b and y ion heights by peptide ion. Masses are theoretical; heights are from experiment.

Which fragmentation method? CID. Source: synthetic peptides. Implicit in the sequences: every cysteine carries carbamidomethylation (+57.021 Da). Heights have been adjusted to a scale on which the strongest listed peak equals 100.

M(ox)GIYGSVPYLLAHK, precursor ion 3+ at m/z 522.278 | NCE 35
147.113	1	y_1
178.108	1	y_3^2
205.064	7	b_2
284.172	1	y_2
291.192	1	y_5^2
318.148	31	b_3
355.209	3	y_3
421.250	82	y_7^2
468.293	5	y_4
470.784	5	y_8^2
481.212	4	b_4
514.300	7	y_9^2
538.233	2	b_5
542.811	30	y_10^2
581.377	9	y_5
624.343	100	y_11^2
625.265	82	b_6
680.885	18	y_12^2
709.396	18	y_13^2
709.860	18	b_13^2
724.333	7	b_7
744.440	5	y_6
821.386	1	b_8
841.493	38	y_7
940.561	1	y_8
984.450	1	b_9
1027.594	1	y_9
1084.615	1	y_10
1097.534	1	b_10
1247.678	1	y_11
1281.655	1	b_12

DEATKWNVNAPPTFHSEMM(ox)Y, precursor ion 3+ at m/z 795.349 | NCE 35
245.077	2	b_2
316.114	2	b_3
329.117	4	y_2
366.172	1	b_6^2
407.149	1	y_6^2
417.162	3	b_4
423.193	1	b_7^2
460.157	5	y_3
472.727	2	b_8^2
480.683	1	y_7^2
545.257	2	b_5
565.267	26	b_10^2
589.200	2	y_4
613.794	4	b_11^2
628.260	100	y_10^2
662.320	5	b_12^2
663.778	14	y_11^2
676.232	3	y_5
720.800	9	y_12^2
731.336	27	b_6
770.334	7	y_13^2
786.378	18	b_14^2
813.291	2	y_6
827.355	2	y_14^2
845.379	5	b_7
854.908	3	b_15^2
898.424	2	b_16^2
920.395	6	y_15^2
944.447	9	b_8
960.359	3	y_7
962.945	18	b_17^2
984.443	6	y_16^2
1028.465	28	b_18^2
1058.490	7	b_9
1070.485	12	y_18^2
1101.983	39	b_19^2
1129.527	34	b_10
1135.006	1	y_19^2
1158.459	7	y_9
1226.580	1	b_11
1255.512	22	y_10
1323.633	1	b_12
1326.549	1	y_11
1440.592	1	y_12

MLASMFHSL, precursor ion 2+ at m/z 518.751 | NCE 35
219.134	2	y_2
245.132	31	b_2
252.134	1	y_4^2
316.169	15	b_3
356.193	4	y_3
361.171	1	y_6^2
396.689	3	y_7^2
403.201	5	b_4
409.688	1	b_7^2
453.204	8	b_8^2
453.231	8	y_8^2
503.261	19	y_4
534.241	4	b_5
634.302	10	y_5
681.310	2	b_6
721.334	29	y_6
792.371	100	y_7
818.369	3	b_7
905.401	10	b_8
905.455	10	y_8

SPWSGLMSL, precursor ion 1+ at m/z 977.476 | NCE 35
350.174	2	y_3
371.171	16	b_3
458.203	15	b_4
463.258	1	y_4
515.225	9	b_5
520.280	2	y_5
607.312	18	y_6
628.309	74	b_6
759.349	100	b_7
793.391	29	y_7
846.381	62	b_8
890.444	5	y_8

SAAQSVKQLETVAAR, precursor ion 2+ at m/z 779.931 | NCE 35
230.114	1	b_3
246.156	2	y_2
317.193	11	y_3
358.172	5	b_4
380.222	1	y_7^2
416.262	9	y_4
444.251	1	y_8^2
445.204	4	b_5
457.259	1	b_9^2
508.298	7	y_9^2
517.309	27	y_5
544.273	7	b_6
557.833	1	y_10^2
572.304	1	b_11^2
601.349	11	y_11^2
646.352	26	y_6
657.357	7	b_13^2
665.378	14	y_12^2
672.367	1	b_7
692.875	1	b_14^2
700.896	46	y_13^2
736.415	7	y_14^2
759.436	45	y_7
800.426	13	b_8
887.495	83	y_8
913.510	8	b_9
1015.589	100	y_9
1042.553	11	b_10
1114.658	27	y_10
1143.600	2	b_11
1201.690	35	y_11
1242.669	6	b_12
1313.706	3	b_13
1329.749	3	y_12
1384.743	3	b_14
1400.786	1	y_13